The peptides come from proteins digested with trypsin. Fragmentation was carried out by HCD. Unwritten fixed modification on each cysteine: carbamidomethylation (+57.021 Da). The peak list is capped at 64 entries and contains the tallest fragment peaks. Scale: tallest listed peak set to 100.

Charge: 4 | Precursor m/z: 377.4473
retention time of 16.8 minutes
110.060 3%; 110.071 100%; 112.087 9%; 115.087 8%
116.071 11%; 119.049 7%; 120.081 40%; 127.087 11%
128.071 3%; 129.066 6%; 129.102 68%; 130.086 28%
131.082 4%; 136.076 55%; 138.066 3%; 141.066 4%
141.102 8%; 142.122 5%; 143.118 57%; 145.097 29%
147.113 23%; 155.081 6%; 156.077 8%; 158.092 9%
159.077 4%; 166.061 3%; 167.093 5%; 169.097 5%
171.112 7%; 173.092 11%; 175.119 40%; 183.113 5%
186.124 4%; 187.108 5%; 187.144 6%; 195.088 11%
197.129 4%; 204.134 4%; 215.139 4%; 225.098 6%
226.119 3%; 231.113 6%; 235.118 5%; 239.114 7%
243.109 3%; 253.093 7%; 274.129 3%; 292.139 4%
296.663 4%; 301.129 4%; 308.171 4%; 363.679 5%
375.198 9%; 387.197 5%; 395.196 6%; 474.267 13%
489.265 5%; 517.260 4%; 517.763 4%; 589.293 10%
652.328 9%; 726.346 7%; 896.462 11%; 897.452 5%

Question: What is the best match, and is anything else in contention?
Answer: ITASTHGLHDVAER - confident

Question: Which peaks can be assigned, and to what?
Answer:
110.071 imm(H)
112.087 imm(R-NH3)
158.092 y1-NH3
175.119 y1
187.144 a2
197.129 b2-H2O
215.139 b2
308.171 internal-HGL
363.679 y6++
375.198 y3
474.267 y4
517.260 b10++
517.763 b10++ 13C
589.293 y5
726.346 y6
896.462 y8

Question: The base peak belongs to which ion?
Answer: m/z 110.071, ion imm(H), the immonium ion of histidine.